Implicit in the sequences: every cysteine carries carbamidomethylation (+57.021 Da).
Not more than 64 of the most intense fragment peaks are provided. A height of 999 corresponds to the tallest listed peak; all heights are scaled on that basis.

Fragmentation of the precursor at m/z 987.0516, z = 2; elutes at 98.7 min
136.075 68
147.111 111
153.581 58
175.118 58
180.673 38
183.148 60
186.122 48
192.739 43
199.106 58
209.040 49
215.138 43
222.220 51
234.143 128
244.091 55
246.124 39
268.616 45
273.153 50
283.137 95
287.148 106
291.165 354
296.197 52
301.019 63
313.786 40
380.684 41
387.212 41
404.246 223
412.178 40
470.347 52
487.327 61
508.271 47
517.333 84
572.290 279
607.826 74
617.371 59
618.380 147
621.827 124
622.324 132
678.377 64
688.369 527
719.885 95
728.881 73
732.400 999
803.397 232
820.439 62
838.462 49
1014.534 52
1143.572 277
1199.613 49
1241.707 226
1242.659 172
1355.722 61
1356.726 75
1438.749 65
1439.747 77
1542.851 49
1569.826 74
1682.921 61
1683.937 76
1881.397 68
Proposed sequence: FRVTLDPANEVLTLIGSK
Assignment confidence: confident, 99%
Modified residues: none; Share of listed intensity explained: 68%; Bond coverage: 11 of 17; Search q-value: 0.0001; Source protein: Aminotransferase (dapL, A0A0K2G7A0); Location: 90-107; Residues whose order the peaks leave open: F1-L5, P7-N9
Peak annotations:
mz,ion
732.400,b6+
291.165,y3+
572.290,b10++
1143.572,b10+
1241.707,y12+
404.246,y4+
1242.659,b11+
618.380,y6+
622.324,b11++ isotope
234.143,y2+
621.827,b11++
147.111,y1+
287.148,b2-NH3+
283.137,int PAN
719.885,b13-H2O++
517.333,y5+
1439.747,b13-NH3+
1683.937,b15+ isotope
1356.726,y13+
1569.826,b14+
728.881,b13++
1438.749,b13-H2O+
678.377,b12++
1355.722,b12+
1682.921,b15+
617.371,b5+
244.091,int NE
1014.534,b9+
273.153,y3-H2O+
215.138,int TL
412.178,int PANE

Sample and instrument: Biological source: Nitrospira moscoviensis. Sample conditions: run type: fraction series; strain: M-1; genome: NZ_CP011801.1; material: cells; medium: NOB mineral salts medium with nitrite; setting: membrane bioreactor, steady state; extract: soluble protein fraction, high pH reversed-phase fractionated; fraction: high pH fraction 7. Digestion: trypsin. Instrument = Q Exactive.